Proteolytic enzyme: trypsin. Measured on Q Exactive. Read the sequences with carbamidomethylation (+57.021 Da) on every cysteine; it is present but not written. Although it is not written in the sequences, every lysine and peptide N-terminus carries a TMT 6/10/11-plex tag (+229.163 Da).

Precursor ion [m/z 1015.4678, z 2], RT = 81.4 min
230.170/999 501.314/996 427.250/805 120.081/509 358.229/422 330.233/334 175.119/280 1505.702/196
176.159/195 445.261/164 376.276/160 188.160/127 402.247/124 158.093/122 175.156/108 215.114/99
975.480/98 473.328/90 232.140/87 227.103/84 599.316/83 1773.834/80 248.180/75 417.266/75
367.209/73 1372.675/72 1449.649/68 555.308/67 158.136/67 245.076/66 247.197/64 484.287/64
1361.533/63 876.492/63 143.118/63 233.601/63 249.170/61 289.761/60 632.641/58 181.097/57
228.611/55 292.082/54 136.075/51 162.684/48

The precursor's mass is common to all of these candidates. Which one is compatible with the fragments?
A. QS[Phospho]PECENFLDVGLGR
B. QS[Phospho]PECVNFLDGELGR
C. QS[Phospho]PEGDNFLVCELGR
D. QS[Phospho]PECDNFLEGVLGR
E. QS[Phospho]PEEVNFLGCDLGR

The peptide is QS[Phospho]PECENFLDVGLGR (A).

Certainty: confident
Fragment matches: 120.08: Imm-F | 158.09: y1-NH3 | 175.12: y1 | 215.11: y2-NH3 | 227.10: int(PE) | 230.17: whole tag | 232.14: y2 | 330.23: a1 | 358.23: b1 | 402.25: y4 | 427.25: b2-H3PO4 | 484.29: y5-NH3 | 501.31: y5 | 599.32: y6-NH3 | 876.49: y8 | 1505.70: y13